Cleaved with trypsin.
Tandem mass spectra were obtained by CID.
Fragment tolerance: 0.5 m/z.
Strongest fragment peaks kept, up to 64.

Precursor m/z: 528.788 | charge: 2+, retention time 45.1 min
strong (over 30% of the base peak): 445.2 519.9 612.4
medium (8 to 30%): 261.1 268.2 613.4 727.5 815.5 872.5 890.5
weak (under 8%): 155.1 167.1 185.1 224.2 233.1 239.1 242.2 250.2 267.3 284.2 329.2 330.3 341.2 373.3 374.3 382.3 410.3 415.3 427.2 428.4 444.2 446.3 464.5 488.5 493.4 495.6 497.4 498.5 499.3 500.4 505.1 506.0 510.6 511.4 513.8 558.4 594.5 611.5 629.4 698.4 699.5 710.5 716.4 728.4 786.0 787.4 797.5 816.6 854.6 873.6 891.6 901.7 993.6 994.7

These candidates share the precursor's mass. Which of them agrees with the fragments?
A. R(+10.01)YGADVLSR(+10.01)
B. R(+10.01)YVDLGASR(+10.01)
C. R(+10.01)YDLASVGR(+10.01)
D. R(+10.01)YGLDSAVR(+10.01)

C; R(+10.01)YDLASVGR(+10.01). Number of matched b and y ions: 7 for A, 7 for B, 16 for C and 9 for D.

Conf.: secure
Peak annotations: 185.1 -> y1; 224.2 -> y2-H2O; 242.2 -> y2; 250.2 -> y5^2+; 330.3 -> b2; 341.2 -> y3; 427.2 -> b3-H2O; 445.2 -> b3; 446.3 -> b3 isotope; 499.3 -> y5; 500.4 -> y5 isotope; 519.9 -> prec-H2O^2+; 558.4 -> b4; 594.5 -> y6-H2O; 611.5 -> b5-H2O; 612.4 -> y6; 613.4 -> y6 isotope; 629.4 -> b5; 698.4 -> b6-H2O; 716.4 -> b6; 727.5 -> y7; 728.4 -> y7 isotope; 797.5 -> b7-H2O; 815.5 -> b7; 816.6 -> b7 isotope; 854.6 -> b8-H2O; 872.5 -> b8; 890.5 -> y8; 891.6 -> y8 isotope